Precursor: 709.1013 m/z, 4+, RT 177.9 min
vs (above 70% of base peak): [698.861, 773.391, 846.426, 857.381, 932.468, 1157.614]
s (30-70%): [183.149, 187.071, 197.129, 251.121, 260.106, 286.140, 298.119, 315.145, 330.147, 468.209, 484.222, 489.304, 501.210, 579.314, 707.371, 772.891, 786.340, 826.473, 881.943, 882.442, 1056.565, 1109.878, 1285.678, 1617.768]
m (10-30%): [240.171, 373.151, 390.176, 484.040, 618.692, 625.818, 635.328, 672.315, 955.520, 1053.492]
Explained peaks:
489.304: y4
826.473: y7
955.520: y8
1056.565: y9
1157.614: y10
579.314: y10^2
1285.678: y11
707.371: y12^2
772.891: y13^2
846.426: y14^2
881.943: y15^2
932.468: y16^2
187.071: b2
373.151: b3
501.210: b4
786.340: b7
857.381: b8
698.861: y12-NH3^2
1053.492: b10-H2O
260.106: internal-MQ
286.140: internal-GLD
315.145: internal-WQ
773.391: y13^2 iso1
882.442: y15^2 iso1
Sequences that fit:
1. ADWQGLDALTAFMQQTTESHLDKVK: secure
Molecular formula: C124H193N33O41S
Theoretical neutral mass: 2832.3752 Da
Share of listed intensity explained: 70%
Cleavages seen: 16 of 24
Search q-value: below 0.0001
From protein: Phospholipid/glycerol acyltransferase domain-containing protein (CT0967, Q8KDS7)
Location: 193-217
Organism: Chlorobaculum tepidum
Precursor neutral mass: 2832.376 Da

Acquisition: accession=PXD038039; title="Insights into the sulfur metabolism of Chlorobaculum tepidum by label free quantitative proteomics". The sample was taken from Chlorobaculum tepidum TLS. Cleavage enzyme: trypsin. Fragmentation: HCD.